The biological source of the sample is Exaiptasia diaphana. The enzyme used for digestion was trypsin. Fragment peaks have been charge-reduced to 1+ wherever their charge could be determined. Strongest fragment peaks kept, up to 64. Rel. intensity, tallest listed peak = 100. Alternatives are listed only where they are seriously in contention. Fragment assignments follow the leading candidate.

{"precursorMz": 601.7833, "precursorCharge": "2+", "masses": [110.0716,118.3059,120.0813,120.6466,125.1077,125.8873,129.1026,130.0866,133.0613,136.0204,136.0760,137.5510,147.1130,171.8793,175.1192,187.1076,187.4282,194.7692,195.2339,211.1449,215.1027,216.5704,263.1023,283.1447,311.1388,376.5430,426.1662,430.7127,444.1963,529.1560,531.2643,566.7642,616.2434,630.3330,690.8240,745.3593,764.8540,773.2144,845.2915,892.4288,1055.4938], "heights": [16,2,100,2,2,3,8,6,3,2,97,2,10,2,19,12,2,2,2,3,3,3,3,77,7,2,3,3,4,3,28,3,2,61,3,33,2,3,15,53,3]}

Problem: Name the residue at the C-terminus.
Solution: Arginine (R)

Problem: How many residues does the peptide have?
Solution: The peptide has 10 residues.

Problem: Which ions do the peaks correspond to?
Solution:
imm. F	120.0813
imm. Y	136.0760
a2	283.1447
y6	630.3330
y8	892.4288
y7	745.3593
y5	531.2643
y1	175.1192
internal-DV-CO	187.1076
b2	311.1388
internal-FD	263.1023
internal-DV	215.1027
y9	1055.4938
internal-YFD	426.1662

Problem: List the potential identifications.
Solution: FYFDVGNNAR
Match confidence: secure
Other contenders: none in contention